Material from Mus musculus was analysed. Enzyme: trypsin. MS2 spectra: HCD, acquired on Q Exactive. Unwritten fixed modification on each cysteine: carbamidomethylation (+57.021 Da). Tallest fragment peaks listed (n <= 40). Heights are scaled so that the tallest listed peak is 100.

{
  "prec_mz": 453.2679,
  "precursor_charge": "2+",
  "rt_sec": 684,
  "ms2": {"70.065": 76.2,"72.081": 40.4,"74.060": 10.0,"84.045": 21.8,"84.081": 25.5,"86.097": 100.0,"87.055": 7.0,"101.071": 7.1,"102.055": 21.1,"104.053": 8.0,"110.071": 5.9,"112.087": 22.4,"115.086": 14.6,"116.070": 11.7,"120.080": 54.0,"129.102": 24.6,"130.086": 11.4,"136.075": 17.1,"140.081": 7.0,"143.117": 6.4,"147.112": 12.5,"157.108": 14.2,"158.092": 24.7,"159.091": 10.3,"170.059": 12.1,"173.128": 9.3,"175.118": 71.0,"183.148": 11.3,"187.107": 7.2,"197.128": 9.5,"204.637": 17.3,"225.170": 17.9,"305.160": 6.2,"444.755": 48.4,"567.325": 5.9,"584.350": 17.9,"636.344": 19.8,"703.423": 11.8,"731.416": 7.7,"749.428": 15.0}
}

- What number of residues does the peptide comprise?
  It has 8 residues.

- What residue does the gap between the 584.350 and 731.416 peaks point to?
  The gap comes to 147.066. The residue that fits is phenylalanine (F), residue mass 147.068.

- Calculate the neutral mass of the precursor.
  From (m/z − 1.00728) × 2 we get 904.521 Da.

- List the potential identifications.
  1. RIAVSGFR - 0.98

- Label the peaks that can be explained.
  immonium V (72.08); immonium L/I (86.10); immonium R-NH3 (112.09); immonium F (120.08); y1-H2O (157.11); y1-NH3 (158.09); y1 (175.12); int. VS (187.11); y2-NH3 (305.16); prec-NH3++ (444.76); b6-NH3 (567.33); b6 (584.35); y6 (636.34); a7 (703.42); b7 (731.42); y7 (749.43)

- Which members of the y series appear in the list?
  y1, y6 and y7.